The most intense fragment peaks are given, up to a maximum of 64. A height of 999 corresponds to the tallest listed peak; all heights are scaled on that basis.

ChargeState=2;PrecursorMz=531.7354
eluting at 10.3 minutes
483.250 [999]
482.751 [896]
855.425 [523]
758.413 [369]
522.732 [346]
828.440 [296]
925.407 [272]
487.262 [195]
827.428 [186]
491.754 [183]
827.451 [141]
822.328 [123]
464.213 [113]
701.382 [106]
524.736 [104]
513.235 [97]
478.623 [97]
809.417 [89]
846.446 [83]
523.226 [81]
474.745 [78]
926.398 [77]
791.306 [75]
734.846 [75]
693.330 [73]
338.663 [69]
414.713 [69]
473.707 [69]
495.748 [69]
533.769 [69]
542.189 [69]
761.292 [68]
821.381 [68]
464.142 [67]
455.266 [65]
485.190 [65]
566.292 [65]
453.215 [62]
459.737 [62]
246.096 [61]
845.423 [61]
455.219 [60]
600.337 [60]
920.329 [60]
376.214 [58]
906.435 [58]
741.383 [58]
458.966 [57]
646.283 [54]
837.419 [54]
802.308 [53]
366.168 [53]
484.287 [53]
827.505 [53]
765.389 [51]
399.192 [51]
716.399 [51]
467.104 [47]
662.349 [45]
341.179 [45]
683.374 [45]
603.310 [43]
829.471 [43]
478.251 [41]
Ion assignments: 487.262 y4; 600.337 y5; 701.382 y6; 758.413 y7; 925.407 y8; 791.306 b7; 683.374 y6-H2O; 741.383 y7-NH3; 827.428 y8-H3PO4; 693.330 b7-H3PO4; 482.751 parent-H3PO4++; 522.732 parent-H2O++; 523.226 parent-NH3++; 483.250 parent-H3PO4++ iso1
Peptide call: HS[Phospho]GTISQPR (prob. 0.99)
Monoisotopic mass: 1061.4655 Da; Mass error: -8.7 ppm; Explained intensity: 47%; Source protein: Bridge-like lipid transfer protein family member 2 (BLTP2, Q14667); Residues: 1266-1274; Protein's organism: Homo sapiens; Observed mass: 1061.456 Da

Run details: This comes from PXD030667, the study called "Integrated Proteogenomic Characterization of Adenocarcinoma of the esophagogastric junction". The specimen is from Homo sapiens. Protein digestion was performed with trypsin. Source instrument: autoflex.